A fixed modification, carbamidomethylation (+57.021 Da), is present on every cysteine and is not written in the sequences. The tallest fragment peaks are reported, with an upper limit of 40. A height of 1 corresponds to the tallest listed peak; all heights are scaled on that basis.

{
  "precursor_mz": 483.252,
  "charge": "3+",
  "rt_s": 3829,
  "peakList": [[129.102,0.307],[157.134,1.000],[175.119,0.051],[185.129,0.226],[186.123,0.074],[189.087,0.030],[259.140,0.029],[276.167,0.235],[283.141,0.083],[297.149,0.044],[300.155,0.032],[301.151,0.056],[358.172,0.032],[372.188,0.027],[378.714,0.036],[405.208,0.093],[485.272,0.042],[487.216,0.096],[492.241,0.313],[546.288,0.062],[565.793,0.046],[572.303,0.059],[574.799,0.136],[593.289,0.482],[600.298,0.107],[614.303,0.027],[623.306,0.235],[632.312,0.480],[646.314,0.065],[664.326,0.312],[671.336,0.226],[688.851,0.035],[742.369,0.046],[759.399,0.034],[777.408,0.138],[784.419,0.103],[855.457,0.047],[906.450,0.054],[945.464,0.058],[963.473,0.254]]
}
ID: AIDGKGEIATSETR
ID confidence: almost certain
Other contenders: none in contention
Molecular formula: C59H102N18O24
Calculated mass: 1446.7314 Da
Neutral mass: 1446.734 Da
Stretches of unproven order: none
Assignments: {"175.119": "y1", "276.167": "y2", "405.208": "y3", "492.241": "y4", "593.289": "y5", "297.149": "y5(2+)", "664.326": "y6", "777.408": "y7", "906.450": "y8", "963.473": "y9", "546.288": "y10(2+)", "574.799": "y11(2+)", "632.312": "y12(2+)", "688.851": "y13(2+)", "185.129": "b2", "300.155": "b3", "485.272": "b5", "671.336": "b7", "784.419": "b8", "855.457": "b9", "259.140": "y2-NH3", "646.314": "y6-H2O", "759.399": "y7-H2O", "945.464": "y9-H2O", "565.793": "y11-H2O(2+)", "623.306": "y12-H2O(2+)", "157.134": "a2", "186.123": "internal GK", "189.087": "internal TS", "301.151": "internal DGK", "358.172": "internal DGKG", "372.188": "internal GKGE"}

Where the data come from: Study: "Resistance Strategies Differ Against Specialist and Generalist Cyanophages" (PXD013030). Sample details: organism: Synechococcus; treatment: cyanophage infection. The peptides result from digestion with trypsin. Note that the data were acquired on Q Exactive with HCD fragmentation.